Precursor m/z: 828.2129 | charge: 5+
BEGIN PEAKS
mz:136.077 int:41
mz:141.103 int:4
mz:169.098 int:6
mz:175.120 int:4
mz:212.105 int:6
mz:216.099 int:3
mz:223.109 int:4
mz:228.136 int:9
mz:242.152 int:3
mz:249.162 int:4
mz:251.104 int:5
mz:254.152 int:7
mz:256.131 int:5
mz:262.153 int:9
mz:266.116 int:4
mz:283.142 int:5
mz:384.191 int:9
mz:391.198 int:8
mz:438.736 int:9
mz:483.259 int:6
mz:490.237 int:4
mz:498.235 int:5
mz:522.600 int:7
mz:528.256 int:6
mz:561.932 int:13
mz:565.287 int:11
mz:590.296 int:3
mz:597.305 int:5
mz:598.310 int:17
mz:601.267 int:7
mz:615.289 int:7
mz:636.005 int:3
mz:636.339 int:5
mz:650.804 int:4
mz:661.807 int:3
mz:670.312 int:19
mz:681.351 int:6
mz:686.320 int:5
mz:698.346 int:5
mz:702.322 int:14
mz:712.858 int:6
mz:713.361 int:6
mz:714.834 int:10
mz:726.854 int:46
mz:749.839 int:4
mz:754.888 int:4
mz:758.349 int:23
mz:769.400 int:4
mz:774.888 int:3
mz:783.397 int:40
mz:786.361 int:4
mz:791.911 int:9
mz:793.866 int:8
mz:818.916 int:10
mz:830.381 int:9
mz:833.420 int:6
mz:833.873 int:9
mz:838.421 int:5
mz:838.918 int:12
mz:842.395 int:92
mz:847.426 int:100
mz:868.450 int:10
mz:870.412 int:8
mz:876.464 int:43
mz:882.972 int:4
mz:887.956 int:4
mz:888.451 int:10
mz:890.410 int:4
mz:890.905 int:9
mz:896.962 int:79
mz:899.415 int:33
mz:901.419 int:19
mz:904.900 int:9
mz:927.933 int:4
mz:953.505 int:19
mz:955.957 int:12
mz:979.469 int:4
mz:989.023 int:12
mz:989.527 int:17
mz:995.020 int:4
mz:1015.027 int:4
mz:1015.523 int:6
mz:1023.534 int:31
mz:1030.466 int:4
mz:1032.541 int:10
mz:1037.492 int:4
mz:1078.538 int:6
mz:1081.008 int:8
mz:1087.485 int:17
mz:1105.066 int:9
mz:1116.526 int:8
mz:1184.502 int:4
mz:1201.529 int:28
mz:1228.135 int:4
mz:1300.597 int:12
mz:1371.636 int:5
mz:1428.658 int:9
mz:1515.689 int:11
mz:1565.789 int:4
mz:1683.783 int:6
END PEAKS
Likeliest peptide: [Carbamidomethyl]-QRLEEEHVTC[Carbamidomethyl]LLQVLASYINPASGAVNGEAQSSHESR - 0.35 or QRLEEEH[Carbamidomethyl]VTC[Carbamidomethyl]LLQVLASYINPASGAVNGEAQSSHESR - 0.20 or QRLE[Carbamidomethyl]EEHVTC[Carbamidomethyl]LLQVLASYINPASGAVNGEAQSSHESR - 0.05 or QRLEE[Carbamidomethyl]EHVTC[Carbamidomethyl]LLQVLASYINPASGAVNGEAQSSHESR - 0.05
Positional isomers that this scan does not fully resolve.
Observed mass: 4136.028 Da
Fragment matches for the first candidate: Y immonium at 136.077, int PA-CO at 141.103, int PA at 169.098, y1 at 175.120, int NP at 212.105, int QS at 216.099, int SY-CO at 223.109, int QV at 228.136, int LQ at 242.152, int SY at 251.104, int PAS at 256.131, y2 at 262.153, int NPA at 283.142, int PASGA at 384.191, y3 at 391.198, int PASGAV at 483.259, b7 2+ at 490.237, b12 3+ at 522.600, y4 at 528.256, y17 3+ at 561.932, b13 3+ at 565.287, b9 2+ at 590.296, b14 3+ at 598.310, y11 2+ at 601.267, y5 at 615.289, b15 3+ at 636.005, b15 3+ iso1 at 636.339, y12 2+ at 650.804, b10 2+ at 670.312, y13 2+ at 686.320, y6 at 702.322, b5 at 713.361, y14 2+ at 714.834, b11 2+ at 726.854, y15-NH3 2+ at 749.839, y15 2+ at 758.349, b12-NH3 2+ at 774.888, b12 2+ at 783.397, y16 2+ at 793.866, y7 at 830.381, y17-NH3 2+ at 833.873, b13-H2O 2+ at 838.421, b13-NH3 2+ at 838.918, b13 2+ at 847.426, b14-H2O 2+ at 887.956, b14-NH3 2+ at 888.451, y18-H2O 2+ at 890.410, y18-NH3 2+ at 890.905, b14 2+ at 896.962, y18 2+ at 899.415, y8 at 901.419, b15 2+ at 953.505, y19 2+ at 955.957, b7 at 979.469, b16 2+ at 989.023, b16 2+ iso1 at 989.527, b17-H2O 2+ at 1023.534, y9 at 1030.466, b17 2+ at 1032.541, y20 2+ at 1037.492, b8 at 1078.538, y21 2+ at 1081.008, y10 at 1087.485, b18-H2O 2+ at 1105.066, y22 2+ at 1116.526, y11-NH3 at 1184.502, y11 at 1201.529, y12 at 1300.597, y13 at 1371.636, y14 at 1428.658, y15 at 1515.689, b12 at 1565.789, y17 at 1683.783

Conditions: The sample was prepared from Sus scrofa domesticus. Cleaved with trypsin. Which instrument and fragmentation? Orbitrap Fusion Lumos and HCD.